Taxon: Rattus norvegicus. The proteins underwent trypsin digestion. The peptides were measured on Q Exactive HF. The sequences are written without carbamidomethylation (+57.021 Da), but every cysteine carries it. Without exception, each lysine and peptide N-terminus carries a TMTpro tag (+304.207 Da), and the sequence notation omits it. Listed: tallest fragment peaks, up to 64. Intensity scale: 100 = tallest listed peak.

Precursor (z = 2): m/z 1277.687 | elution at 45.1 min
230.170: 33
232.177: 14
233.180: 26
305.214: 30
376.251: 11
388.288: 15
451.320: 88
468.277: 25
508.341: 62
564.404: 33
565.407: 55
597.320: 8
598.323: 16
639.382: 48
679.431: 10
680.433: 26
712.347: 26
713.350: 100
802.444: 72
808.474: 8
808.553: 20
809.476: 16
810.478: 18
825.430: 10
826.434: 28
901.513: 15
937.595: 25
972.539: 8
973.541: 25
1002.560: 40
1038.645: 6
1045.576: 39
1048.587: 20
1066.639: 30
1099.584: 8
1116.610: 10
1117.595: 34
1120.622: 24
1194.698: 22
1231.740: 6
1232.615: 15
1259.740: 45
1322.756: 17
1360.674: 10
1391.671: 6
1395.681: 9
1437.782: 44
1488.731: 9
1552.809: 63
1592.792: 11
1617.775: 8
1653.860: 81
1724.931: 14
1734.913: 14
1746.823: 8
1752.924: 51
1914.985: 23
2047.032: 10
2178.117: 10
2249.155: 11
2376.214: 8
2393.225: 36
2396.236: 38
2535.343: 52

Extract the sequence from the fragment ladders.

The precursor has m/z 1277.687 and charge 2+, which gives a neutral mass of 2553.359 Da.

The y ions, taken from the C-terminus, build up from water plus a proton (19.018):
y1 451.320: +432.302 = K(+304.21)
y2 508.341: +57.021 = G
y3 639.382: +131.041 = M
y4 802.444: +163.062 = Y
y5 901.513: +99.069 = V
y6 1002.560: +101.047 = T
y7 1117.595: +115.035 = D
y8 1232.615: +115.020 = D
y9 1360.674: +128.059 = Q
y10 1488.731: +128.057 = Q
y11 1617.775: +129.044 = E
y12 1746.823: +129.048 = E
Mass difference, last y ion to MH+: 807.54 = a gap (could be A + K(+304.21), after taking off the terminal +304.21, in either order)

From a start of one proton (1.007), the b ions read from the N-terminal end:
b1 376.251: +375.244 = A with the terminal +304.21
b2 808.553: +432.302 = K(+304.21)
b3 937.595: +129.042 = E
b4 1066.639: +129.044 = E
b5 1194.698: +128.059 = Q
b6 1322.756: +128.058 = Q
b7 1437.782: +115.026 = D
b8 1552.809: +115.027 = D
b9 1653.860: +101.051 = T
b10 1752.924: +99.064 = V
b12 2047.032: +294.108 = a gap (could be F + M(+15.99), or M + Y, in either order)
MH+ minus water minus the last b ion: 489.32 = a gap (could be G + K(+304.21), in either order)

The matched peptide is AKEEQQDDTVYMGK, calculated mass 2553.357 Da.

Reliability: almost certain
Explained peaks: 305.214 [cleaved tag], 376.251 [b1], 451.320 [y1], 508.341 [y2], 639.382 [y3], 802.444 [y4], 808.553 [b2], 901.513 [y5], 937.595 [b3], 1002.560 [y6], 1038.645 [a4], 1066.639 [b4], 1099.584 [y7-H2O], 1117.595 [y7], 1194.698 [b5], 1232.615 [y8], 1322.756 [b6], 1360.674 [y9], 1437.782 [b7], 1488.731 [y10], 1552.809 [b8], 1617.775 [y11], 1653.860 [b9], 1724.931 [a10], 1734.913 [b10-H2O], 1746.823 [y12], 1752.924 [b10], 2047.032 [b12]